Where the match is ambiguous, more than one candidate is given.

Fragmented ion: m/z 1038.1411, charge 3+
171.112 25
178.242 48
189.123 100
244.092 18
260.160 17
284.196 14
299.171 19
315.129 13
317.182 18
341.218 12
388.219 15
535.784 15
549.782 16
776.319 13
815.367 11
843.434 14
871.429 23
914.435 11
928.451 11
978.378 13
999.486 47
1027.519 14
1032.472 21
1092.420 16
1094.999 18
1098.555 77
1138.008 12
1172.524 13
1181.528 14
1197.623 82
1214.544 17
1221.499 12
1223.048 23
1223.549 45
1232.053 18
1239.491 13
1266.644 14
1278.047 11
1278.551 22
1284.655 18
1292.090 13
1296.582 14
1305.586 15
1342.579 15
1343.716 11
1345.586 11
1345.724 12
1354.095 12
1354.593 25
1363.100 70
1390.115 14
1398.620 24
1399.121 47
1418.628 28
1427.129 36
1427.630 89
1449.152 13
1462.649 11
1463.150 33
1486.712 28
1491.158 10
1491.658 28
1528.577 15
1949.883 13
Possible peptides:
  GILGYTEHQVVSSDFNSDTHSSTFDAGAGI | 99%
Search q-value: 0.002 | Organism: Homo sapiens | Measured neutral mass: 3111.401 Da | Order taken from the database: G1-I2, Y5-H8, S13-D14, F15-S17, T19-S21
Annotation: 189.123 y2, 260.160 y3, 317.182 y4, 388.219 y5, 1278.551 y13, 171.112 b2, 284.196 b3, 341.218 b4, 871.429 b8, 999.486 b9, 1098.555 b10, 549.782 b10^2, 1197.623 b11, 1284.655 b12, 1486.712 b14, 1949.883 b18, 1138.008 b21^2, 1181.528 b22^2, 1232.053 b23^2, 1305.586 b24^2, 1363.100 b25^2, 1398.620 b26^2, 1427.129 b27^2, 1462.649 b28^2, 1491.158 b29^2, 299.171 y4-H2O, 1463.150 y28-NH3^2, 1266.644 b12-H2O, 1172.524 b22-H2O^2, 1223.048 b23-H2O^2, 1223.549 b23-NH3^2, 1296.582 b24-H2O^2, 1354.095 b25-H2O^2, 1354.593 b25-NH3^2, 1390.115 b26-NH3^2, 1418.628 b27-NH3^2, 843.434 a8, 1032.472 precursor-NH3^3, 244.092 DAG internal, 315.129 DAGA internal, 1399.121 b26^2 M+1, 1427.630 b27^2 M+1, 1491.658 b29^2 M+1

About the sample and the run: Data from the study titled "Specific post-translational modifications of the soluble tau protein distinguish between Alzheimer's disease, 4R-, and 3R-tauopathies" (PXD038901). In terms of species, the sample is from Homo sapiens. Experimental condition: material: post mortem brain cortex. Protease for the digest: trypsin. The peptide ions were fragmented by HCD; the mass spectrometer was Orbitrap Fusion Lumos.